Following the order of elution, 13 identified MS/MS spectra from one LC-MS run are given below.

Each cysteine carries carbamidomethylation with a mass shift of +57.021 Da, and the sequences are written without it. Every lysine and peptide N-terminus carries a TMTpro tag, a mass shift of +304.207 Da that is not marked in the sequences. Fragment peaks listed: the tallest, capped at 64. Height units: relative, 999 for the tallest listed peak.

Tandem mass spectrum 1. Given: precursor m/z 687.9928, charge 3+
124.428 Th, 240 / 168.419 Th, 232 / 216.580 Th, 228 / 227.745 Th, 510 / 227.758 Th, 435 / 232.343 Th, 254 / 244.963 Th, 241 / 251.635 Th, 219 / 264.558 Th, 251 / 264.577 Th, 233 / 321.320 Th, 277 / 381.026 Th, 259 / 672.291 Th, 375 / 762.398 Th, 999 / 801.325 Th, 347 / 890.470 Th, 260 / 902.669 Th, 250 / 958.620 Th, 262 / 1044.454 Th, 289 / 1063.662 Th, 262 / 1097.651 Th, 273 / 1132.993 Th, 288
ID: AEAGEAGQATAEAECHR - 90%
Peaks accounted for: 672.291: y5 | 801.325: y6 | 1044.454: y9 | 762.398: b5 | 890.470: b7

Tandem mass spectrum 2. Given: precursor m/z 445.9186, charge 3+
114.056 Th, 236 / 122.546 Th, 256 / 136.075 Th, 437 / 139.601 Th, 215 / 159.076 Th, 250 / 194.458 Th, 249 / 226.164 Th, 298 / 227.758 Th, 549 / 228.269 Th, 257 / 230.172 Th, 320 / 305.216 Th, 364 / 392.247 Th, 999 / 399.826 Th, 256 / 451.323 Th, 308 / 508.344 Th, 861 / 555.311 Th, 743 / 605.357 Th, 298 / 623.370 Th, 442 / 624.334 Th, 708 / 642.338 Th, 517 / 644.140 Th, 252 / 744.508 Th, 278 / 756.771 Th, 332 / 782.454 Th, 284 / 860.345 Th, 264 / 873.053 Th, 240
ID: SYSADGK - 98%
Peaks accounted for: 451.323: y1 | 226.164: y1^2 | 508.344: y2 | 623.370: y3 | 392.247: b1 | 555.311: b2 | 642.338: b3 | 605.357: y3-H2O | 624.334: b3-H2O | 159.076: int(SA) | 136.075: immonium Y | 305.216: tag ion

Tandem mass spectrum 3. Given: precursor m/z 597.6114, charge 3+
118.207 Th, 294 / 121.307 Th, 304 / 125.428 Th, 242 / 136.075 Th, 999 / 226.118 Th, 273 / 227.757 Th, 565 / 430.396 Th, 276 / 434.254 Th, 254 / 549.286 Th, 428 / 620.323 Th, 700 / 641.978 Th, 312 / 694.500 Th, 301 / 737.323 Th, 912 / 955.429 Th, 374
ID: EDAYDGVTSENMR - 90%
Peaks accounted for: 737.323: y6 | 434.254: b1 | 549.286: b2 | 620.323: b3 | 955.429: b6 | 136.075: immonium Y

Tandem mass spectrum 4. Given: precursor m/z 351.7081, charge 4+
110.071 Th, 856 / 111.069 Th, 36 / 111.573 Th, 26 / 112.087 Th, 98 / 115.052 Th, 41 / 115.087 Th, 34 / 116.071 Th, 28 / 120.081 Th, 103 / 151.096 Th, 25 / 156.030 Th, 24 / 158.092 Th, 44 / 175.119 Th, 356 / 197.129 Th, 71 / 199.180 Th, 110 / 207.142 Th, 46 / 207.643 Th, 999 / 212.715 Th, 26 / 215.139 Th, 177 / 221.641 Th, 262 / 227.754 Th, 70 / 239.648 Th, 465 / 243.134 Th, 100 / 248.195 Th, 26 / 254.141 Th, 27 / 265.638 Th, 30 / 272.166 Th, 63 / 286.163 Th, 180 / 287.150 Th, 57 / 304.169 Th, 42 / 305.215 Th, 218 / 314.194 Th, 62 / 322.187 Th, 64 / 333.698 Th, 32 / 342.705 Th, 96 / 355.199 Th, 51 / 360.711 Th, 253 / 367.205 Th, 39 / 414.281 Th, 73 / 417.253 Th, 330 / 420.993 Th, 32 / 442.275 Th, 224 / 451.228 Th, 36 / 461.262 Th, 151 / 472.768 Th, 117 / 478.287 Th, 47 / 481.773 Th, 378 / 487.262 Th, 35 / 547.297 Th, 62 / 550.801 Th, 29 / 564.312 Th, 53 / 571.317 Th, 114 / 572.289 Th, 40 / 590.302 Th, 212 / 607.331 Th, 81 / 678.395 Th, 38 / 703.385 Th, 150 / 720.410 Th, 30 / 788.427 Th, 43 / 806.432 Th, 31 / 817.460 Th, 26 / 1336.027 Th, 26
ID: HELIEFRR - 99%
Peaks accounted for: 175.119: y1 | 478.287: y3 | 239.648: y3^2 | 607.331: y4 | 304.169: y4^2 | 720.410: y5 | 360.711: y5^2 | 417.253: y6^2 | 481.773: y7^2 | 442.275: b1 | 221.641: b1^2 | 571.317: b2 | 286.163: b2^2 | 342.705: b3^2 | 158.092: y1-NH3 | 314.194: y2-NH3 | 461.262: y3-NH3 | 590.302: y4-NH3 | 703.385: y5-NH3 | 472.768: y7-H2O^2 | 333.698: b3-H2O^2 | 414.281: a1 | 215.139: int(EL-CO) | 243.134: int(EL) | 110.071: immonium H | 112.087: immonium R-NH3 | 120.081: immonium F | 305.215: tag ion

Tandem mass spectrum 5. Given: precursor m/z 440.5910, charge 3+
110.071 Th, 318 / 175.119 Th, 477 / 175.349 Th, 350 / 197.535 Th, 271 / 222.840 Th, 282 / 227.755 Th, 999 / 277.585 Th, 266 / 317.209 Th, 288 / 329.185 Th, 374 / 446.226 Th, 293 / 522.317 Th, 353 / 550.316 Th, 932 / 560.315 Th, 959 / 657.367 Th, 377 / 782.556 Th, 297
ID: ASSLPGSLQR - 90%
Peaks accounted for: 175.119: y1 | 560.315: y5 | 657.367: y6 | 329.185: y6^2 | 550.316: b3 | 522.317: a3

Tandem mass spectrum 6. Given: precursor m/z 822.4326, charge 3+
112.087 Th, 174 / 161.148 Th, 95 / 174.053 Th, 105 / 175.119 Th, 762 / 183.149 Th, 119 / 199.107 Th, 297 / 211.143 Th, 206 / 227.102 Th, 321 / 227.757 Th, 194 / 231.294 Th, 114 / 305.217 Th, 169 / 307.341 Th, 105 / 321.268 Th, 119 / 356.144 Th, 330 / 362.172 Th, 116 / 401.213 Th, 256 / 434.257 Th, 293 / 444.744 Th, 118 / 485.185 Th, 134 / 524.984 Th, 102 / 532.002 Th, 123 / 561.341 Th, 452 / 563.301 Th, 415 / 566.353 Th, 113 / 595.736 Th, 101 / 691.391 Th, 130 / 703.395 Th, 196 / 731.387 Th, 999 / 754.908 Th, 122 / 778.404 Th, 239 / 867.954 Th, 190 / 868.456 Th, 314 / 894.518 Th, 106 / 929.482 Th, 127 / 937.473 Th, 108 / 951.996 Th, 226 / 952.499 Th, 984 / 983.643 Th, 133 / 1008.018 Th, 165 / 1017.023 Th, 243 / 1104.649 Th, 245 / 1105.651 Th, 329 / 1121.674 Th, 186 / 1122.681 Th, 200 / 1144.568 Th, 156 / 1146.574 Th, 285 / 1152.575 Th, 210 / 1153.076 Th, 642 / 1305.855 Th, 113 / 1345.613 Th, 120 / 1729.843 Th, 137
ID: EEPAPEEEEPLLLQRPER - 90%
Peaks accounted for: 175.119: y1 | 401.213: y3 | 1121.674: y9 | 561.341: y9^2 | 754.908: y12^2 | 867.954: y14^2 | 951.996: y16^2 | 434.257: b1 | 563.301: b2 | 731.387: b4 | 894.518: y7-NH3 | 1104.649: y9-NH3 | 703.395: a4 | 356.144: int(PEE) | 485.185: int(PEEE) | 112.087: immonium R-NH3 | 868.456: y14^2 13C | 1105.651: y9-NH3 13C | 1122.681: y9 13C

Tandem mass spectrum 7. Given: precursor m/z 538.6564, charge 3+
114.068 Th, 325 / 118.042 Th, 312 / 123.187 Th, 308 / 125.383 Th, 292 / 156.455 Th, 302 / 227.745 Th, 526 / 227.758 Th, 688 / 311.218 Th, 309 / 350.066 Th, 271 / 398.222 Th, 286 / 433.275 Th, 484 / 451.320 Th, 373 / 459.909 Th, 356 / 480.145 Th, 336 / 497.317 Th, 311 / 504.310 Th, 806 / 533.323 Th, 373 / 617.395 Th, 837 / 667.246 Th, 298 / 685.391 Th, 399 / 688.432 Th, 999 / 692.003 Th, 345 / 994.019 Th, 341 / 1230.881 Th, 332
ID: QALALQM(ox)SK - 99%
Peaks accounted for: 451.320: y1 | 685.391: y3 | 433.275: b1 | 504.310: b2 | 617.395: b3 | 688.432: b4 | 398.222: y4-H2O^2

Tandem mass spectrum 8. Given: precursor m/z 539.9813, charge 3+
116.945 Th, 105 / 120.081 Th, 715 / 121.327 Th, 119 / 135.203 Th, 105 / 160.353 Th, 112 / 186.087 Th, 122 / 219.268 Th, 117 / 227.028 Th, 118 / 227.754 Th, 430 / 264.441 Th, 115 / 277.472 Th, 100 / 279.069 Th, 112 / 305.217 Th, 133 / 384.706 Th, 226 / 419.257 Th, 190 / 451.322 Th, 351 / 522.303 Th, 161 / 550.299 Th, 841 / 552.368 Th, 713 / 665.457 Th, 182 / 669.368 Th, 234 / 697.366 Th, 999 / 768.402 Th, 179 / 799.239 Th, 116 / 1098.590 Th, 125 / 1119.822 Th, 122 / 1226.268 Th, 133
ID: GGMFAGQLTK - 99%
Peaks accounted for: 451.322: y1 | 552.368: y2 | 665.457: y3 | 419.257: b2 | 550.299: b3 | 697.366: b4 | 768.402: b5 | 522.303: a3 | 669.368: a4 | 186.087: int(GQ) | 120.081: immonium F | 305.217: tag ion

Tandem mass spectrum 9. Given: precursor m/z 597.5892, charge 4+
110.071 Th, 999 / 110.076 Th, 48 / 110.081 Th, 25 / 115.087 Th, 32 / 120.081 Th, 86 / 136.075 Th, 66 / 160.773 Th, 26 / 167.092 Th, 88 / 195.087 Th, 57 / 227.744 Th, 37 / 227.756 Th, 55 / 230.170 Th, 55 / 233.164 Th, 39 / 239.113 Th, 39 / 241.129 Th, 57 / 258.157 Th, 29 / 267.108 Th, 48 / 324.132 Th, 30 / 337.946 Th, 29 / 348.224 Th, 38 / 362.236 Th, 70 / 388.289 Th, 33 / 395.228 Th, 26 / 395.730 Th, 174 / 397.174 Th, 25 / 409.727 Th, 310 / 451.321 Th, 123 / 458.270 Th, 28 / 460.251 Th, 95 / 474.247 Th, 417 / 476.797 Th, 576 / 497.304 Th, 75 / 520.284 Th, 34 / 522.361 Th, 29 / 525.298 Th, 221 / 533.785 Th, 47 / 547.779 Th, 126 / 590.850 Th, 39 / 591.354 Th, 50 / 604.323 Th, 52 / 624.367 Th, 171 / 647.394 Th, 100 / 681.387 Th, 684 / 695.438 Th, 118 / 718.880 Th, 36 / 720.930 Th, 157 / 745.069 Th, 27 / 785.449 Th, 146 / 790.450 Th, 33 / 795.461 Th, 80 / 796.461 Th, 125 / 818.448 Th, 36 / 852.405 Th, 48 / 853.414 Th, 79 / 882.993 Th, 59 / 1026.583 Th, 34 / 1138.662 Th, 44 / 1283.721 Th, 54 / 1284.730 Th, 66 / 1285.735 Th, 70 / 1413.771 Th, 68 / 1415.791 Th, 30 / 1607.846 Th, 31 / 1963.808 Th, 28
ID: GYVGHEFILDTRPFK - 99%
Peaks accounted for: 451.321: y1 | 695.438: y3 | 348.224: y3^2 | 476.797: y5^2 | 590.850: y7^2 | 647.394: y8^2 | 720.930: y9^2 | 785.449: y10^2 | 362.236: b1 | 525.298: b2 | 624.367: b3 | 681.387: b4 | 818.448: b5 | 409.727: b5^2 | 474.247: b6^2 | 547.779: b7^2 | 604.323: b8^2 | 497.304: a2 | 790.450: a5 | 167.092: int(GH-CO) | 195.087: int(GH) | 239.113: int(HE-CO) | 258.157: int(TR) | 267.108: int(HE) | 324.132: int(GHE) | 110.071: immonium H | 120.081: immonium F | 136.075: immonium Y | 591.354: y7^2 13C

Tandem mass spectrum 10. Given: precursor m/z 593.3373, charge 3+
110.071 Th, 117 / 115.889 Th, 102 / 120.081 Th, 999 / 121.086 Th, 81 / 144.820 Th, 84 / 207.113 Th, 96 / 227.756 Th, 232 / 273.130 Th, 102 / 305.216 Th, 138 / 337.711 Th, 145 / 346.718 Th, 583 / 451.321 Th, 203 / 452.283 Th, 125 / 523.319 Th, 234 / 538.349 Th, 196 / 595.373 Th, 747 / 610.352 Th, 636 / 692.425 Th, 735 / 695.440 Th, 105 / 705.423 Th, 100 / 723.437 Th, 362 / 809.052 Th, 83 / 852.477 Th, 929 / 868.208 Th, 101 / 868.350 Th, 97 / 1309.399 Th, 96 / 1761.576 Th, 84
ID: FASLEFSPGSK - 99%
Peaks accounted for: 451.321: y1 | 538.349: y2 | 595.373: y3 | 692.425: y4 | 346.718: y4^2 | 452.283: b1 | 523.319: b2 | 610.352: b3 | 723.437: b4 | 852.477: b5 | 337.711: y4-H2O^2 | 705.423: b4-H2O | 695.440: a4 | 120.081: immonium F | 305.216: tag ion

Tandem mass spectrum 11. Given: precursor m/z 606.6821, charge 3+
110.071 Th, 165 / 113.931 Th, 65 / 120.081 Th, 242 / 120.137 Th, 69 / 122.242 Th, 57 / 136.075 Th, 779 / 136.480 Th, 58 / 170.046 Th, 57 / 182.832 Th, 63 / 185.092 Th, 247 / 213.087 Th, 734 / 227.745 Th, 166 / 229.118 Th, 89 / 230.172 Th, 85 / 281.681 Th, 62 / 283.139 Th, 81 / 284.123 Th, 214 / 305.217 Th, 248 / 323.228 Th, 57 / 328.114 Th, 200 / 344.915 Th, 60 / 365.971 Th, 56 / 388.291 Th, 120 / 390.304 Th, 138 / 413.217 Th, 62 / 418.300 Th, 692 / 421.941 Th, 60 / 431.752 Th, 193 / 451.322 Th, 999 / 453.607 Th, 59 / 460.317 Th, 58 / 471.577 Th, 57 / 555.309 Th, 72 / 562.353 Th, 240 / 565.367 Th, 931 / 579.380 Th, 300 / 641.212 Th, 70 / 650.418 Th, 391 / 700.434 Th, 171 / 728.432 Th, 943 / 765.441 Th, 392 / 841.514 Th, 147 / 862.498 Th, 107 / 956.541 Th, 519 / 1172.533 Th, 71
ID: LFYLDPDAQK - 99%
Peaks accounted for: 451.322: y1 | 579.380: y2 | 650.418: y3 | 765.441: y4 | 862.498: y5 | 431.752: y5^2 | 418.300: b1 | 565.367: b2 | 728.432: b3 | 841.514: b4 | 956.541: b5 | 562.353: y2-NH3 | 281.681: y2-NH3^2 | 390.304: a1 | 700.434: a3 | 185.092: int(DP-CO) | 213.087: int(DP) | 229.118: int(LD) | 284.123: int(PDA) | 328.114: int(DPD) | 120.081: immonium F | 136.075: immonium Y | 305.217: tag ion

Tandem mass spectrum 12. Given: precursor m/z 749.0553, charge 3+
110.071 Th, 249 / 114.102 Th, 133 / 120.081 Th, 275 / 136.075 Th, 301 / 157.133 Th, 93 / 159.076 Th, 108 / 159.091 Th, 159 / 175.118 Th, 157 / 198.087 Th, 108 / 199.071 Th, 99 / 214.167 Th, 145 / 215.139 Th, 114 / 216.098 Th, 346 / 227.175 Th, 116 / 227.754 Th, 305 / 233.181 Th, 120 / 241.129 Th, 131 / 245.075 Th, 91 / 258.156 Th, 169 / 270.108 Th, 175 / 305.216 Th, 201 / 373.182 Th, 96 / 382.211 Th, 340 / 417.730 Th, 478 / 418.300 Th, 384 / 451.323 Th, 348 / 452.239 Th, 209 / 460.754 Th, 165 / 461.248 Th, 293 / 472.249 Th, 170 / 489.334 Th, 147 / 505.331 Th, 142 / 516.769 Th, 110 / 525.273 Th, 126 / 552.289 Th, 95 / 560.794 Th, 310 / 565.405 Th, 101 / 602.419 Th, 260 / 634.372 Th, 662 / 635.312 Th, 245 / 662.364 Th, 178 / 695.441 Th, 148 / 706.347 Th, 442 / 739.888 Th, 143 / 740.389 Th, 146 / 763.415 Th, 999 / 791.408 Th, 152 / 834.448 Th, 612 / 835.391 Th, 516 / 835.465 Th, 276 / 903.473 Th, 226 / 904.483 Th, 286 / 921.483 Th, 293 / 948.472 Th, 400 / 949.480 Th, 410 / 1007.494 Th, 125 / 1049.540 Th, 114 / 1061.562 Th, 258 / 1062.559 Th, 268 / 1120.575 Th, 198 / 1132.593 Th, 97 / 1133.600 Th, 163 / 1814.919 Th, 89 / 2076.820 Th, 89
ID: LSEEASQALIEAYVDM(ox)R - 90%
Peaks accounted for: 175.118: y1 | 706.347: y12^2 | 418.300: b1 | 505.331: b2 | 634.372: b3 | 763.415: b4 | 834.448: b5 | 921.483: b6 | 1049.540: b7 | 1120.575: b8 | 258.156: y2-CH4SO | 373.182: y3-CH4SO | 472.249: y4-CH4SO | 635.312: y5-CH4SO | 835.391: y7-CH4SO | 948.472: y8-CH4SO | 1061.562: y9-CH4SO | 1132.593: y10-CH4SO | 903.473: b6-H2O | 136.075: immonium Y | 305.216: tag ion | 949.480: y8-CH4SO 13C | 1062.559: y9-CH4SO 13C

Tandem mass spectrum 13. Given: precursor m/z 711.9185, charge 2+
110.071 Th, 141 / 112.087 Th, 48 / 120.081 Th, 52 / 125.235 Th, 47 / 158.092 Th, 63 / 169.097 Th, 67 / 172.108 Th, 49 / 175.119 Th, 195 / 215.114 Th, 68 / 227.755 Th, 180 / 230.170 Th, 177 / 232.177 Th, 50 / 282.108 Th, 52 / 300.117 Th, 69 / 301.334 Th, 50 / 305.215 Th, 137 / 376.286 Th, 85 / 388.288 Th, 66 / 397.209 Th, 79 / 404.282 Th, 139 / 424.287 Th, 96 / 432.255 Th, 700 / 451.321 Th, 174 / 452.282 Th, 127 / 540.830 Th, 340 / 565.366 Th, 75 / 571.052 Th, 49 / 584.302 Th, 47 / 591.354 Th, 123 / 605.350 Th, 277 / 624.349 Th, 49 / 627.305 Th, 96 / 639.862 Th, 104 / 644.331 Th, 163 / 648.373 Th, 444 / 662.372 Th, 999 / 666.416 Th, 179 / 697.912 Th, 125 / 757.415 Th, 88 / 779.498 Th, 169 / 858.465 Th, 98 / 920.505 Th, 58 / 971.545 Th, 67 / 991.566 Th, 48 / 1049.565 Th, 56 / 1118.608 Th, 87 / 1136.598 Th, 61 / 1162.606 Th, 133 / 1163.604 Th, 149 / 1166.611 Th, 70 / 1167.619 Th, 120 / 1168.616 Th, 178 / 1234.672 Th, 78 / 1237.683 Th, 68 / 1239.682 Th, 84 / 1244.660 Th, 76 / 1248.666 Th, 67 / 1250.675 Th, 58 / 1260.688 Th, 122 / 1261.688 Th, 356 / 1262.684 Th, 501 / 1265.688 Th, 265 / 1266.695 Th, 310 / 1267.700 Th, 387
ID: FLTLPDSLGR - 99%
Peaks accounted for: 175.119: y1 | 432.255: y4 | 644.331: y6 | 757.415: y7 | 858.465: y8 | 971.545: y9 | 452.282: b1 | 565.366: b2 | 666.416: b3 | 779.498: b4 | 991.566: b6 | 158.092: y1-NH3 | 215.114: y2-NH3 | 627.305: y6-NH3 | 424.287: a1 | 282.108: int(PDS-H2O) | 300.117: int(PDS) | 112.087: immonium R-NH3 | 120.081: immonium F | 305.215: tag ion

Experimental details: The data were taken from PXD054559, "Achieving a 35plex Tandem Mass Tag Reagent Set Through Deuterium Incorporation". The sample derives from Homo sapiens. Recorded for this sample: material: cells. The sample was digested using trypsin. How were the ions fragmented? By HCD.